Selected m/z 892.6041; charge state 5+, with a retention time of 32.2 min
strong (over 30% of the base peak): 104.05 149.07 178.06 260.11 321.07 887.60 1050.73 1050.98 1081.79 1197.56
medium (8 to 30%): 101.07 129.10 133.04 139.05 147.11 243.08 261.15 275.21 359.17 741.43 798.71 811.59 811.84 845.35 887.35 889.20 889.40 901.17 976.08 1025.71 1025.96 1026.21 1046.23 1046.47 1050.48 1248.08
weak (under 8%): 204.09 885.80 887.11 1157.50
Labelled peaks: 147.11 y1, 275.21 y2, 1197.56 y22^2+, 798.71 y22^3+, 1248.08 y23^2+, 260.11 b2, 359.17 b3, 129.10 y1-18, 243.08 b2-17, 845.35 b14-18^2+, 101.07 immonium Q, 104.05 immonium M
Possible identities: {"MQVDQEEPHVEEQQQQTPAENKAESEEMETSQAGSKDKK selected as M+1": "50%"}
Observed mass: 4457.984 Da (M+1 peak)

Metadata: Sample origin: Homo sapiens. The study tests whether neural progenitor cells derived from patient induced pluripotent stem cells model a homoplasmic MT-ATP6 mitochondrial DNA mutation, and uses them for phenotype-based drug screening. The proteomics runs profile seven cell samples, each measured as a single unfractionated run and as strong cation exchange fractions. For digestion, trypsin was used. Fragmentation = HCD.